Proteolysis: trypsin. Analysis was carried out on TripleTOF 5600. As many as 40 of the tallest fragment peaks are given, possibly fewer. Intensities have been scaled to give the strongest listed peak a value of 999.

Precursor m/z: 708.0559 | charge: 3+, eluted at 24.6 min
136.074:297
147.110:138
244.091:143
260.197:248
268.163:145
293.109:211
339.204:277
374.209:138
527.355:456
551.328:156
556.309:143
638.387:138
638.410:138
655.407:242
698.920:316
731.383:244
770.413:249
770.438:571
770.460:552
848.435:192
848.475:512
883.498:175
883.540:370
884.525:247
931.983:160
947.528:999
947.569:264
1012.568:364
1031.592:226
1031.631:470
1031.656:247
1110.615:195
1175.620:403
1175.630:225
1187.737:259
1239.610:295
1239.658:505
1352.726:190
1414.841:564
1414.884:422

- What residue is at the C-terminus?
  Residue: lysine (K).

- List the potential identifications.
  LPWPPGTVVYEIDQPAVIK - very strong

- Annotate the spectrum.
  m/z 136.07: immonium Y
m/z 147.11: y1
m/z 244.09: int. DQ
m/z 260.20: y2
m/z 268.16: int. PAV
m/z 527.36: y5
m/z 638.39: y6-17
m/z 655.41: y6
m/z 731.38: b7-18
m/z 770.44: y7
m/z 848.48: b8
m/z 883.54: y8
m/z 947.53: b9
m/z 1012.57: y9
m/z 1110.62: b10
m/z 1175.63: y10
m/z 1239.66: b11
m/z 1352.73: b12